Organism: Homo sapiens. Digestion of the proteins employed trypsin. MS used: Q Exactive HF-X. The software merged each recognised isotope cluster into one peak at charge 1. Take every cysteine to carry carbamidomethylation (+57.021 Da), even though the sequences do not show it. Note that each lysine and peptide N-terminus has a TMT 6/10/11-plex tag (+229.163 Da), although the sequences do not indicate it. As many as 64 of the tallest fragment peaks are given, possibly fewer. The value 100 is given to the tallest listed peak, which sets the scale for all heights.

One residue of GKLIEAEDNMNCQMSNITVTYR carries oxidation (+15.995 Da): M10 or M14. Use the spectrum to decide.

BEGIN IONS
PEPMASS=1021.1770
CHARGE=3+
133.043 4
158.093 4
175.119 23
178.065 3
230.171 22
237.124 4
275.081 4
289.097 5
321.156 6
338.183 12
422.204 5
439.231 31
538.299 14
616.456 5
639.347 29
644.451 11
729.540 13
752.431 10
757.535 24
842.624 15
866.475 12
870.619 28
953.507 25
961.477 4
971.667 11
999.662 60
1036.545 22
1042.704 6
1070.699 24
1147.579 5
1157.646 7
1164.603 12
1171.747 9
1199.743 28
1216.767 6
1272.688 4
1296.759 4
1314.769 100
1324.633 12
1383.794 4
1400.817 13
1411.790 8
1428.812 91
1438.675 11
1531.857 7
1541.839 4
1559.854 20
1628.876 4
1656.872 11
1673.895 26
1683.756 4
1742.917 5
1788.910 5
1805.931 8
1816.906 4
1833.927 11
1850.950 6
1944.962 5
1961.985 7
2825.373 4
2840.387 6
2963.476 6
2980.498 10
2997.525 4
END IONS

M14 bears the modification, and the peptide is GKLIEAEDNMNCQM(+15.99)SNITVTYR. Putting the modification on M14 matches b10 at 1559.854, b11 at 1673.895 and b12 at 1833.927; putting it on M10 does not.

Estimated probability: 0.99
Assigned peaks:
  175.119 y1
  338.183 y2
  439.231 y3
  538.299 y4
  639.347 y5
  752.431 y6
  866.475 y7
  953.507 y8
  644.451 b2
  757.535 b3
  870.619 b4
  999.662 b5
  1070.699 b6
  1199.743 b7
  1314.769 b8
  1428.812 b9
  1559.854 b10
  1673.895 b11
  1833.927 b12
  1961.985 b13
  158.093 y1-NH3
  321.156 y2-NH3
  422.204 y3-NH3
  1036.545 y9-CH4SO
  1164.603 y10-CH4SO
  1324.633 y11-CH4SO
  1438.675 y12-CH4SO
  1683.756 y14-CH4SO
  1296.759 b8-H2O
  1411.790 b9-NH3
  1541.839 b10-H2O
  1656.872 b11-NH3
  1816.906 b12-NH3
  1944.962 b13-NH3
  616.456 a2
  729.540 a3
  842.624 a4
  971.667 a5
  1042.704 a6
  1171.747 a7
  1400.817 a9
  1531.857 a10
  1805.931 a12
  275.081 internal NC
  289.097 internal CQ
  133.043 imm C(cam)
  230.171 whole tag